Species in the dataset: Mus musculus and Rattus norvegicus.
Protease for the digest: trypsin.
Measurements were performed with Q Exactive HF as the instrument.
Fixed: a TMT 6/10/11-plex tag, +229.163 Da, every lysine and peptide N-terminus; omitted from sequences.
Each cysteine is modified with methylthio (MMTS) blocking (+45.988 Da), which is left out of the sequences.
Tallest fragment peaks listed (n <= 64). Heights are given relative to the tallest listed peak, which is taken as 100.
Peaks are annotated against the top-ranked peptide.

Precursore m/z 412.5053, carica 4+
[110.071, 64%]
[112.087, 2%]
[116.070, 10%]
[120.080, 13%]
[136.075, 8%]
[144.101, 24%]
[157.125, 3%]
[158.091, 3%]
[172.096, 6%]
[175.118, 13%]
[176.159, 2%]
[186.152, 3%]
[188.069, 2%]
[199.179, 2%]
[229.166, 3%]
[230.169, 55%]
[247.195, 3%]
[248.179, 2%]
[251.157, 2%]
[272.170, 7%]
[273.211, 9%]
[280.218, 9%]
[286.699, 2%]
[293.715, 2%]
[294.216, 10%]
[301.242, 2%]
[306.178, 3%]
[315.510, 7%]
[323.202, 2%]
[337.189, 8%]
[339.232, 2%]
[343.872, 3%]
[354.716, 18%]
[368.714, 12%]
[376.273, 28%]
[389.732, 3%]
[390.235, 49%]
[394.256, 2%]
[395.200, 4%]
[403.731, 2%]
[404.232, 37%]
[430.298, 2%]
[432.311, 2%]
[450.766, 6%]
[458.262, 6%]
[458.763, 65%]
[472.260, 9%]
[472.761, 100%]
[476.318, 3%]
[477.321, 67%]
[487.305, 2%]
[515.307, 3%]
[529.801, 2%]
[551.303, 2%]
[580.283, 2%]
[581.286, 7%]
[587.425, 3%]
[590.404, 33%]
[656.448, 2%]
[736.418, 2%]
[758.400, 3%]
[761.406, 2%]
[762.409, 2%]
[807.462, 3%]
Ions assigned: 376.273 y1 +K; 477.321 y2 +T; 590.404 y3 +L; 587.425 b1 +K; 294.216 b1 2+; 736.418 b2 +C; 368.714 b2 2+; 807.462 b3 +A; 404.232 b3 2+; 472.761 b4 2+ +H; 315.510 b4 3+; 286.699 y3-H2O 2+; 110.071 H immonium; 230.169 whole tag
Assignment: KCAHILTK
How sure: confident, 99%
Mods: only the fixed ones
Chemical formula: C65[13C]12H134N15[15N]3O16S2
Share of listed intensity explained: 55%
Bonds covered: 7 of 7
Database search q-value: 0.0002
Precursor neutral mass: 1645.992 Da
Stretches of unproven order: none